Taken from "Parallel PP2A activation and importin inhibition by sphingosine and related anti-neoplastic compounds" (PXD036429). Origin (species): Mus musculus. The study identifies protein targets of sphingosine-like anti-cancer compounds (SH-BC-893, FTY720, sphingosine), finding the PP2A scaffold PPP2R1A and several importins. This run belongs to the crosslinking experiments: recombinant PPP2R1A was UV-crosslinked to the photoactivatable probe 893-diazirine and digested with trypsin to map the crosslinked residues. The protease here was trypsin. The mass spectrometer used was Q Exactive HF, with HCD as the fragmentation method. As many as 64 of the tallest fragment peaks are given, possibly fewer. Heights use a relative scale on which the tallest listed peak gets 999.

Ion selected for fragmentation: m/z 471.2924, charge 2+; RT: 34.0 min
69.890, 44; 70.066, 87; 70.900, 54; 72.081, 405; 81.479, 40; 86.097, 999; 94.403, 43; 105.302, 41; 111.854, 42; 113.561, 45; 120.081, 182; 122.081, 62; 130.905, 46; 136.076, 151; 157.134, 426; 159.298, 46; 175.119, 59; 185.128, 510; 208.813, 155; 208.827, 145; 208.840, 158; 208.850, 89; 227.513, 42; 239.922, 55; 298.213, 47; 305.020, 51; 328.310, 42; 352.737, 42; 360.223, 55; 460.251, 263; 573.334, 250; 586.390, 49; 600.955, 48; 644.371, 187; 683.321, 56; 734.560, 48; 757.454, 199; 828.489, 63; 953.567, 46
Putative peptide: IALALGVER 0.99
Modified residues: none
Formula: C42H76N12O12
Monoisotopic mass: 940.5706 Da
Neutral mass: 940.570 Da
Termini: one end was not made by the enzyme
Order not shown by the fragments: G6-E8
Annotated peaks: V immonium (72.081), L/I immonium (86.097), a_2 (157.134), y_1 (175.119), b_2 (185.128), b_3 (298.213), y_4 (460.251), y_5 (573.334), y_6 (644.371), y_7 (757.454), y_8 (828.489)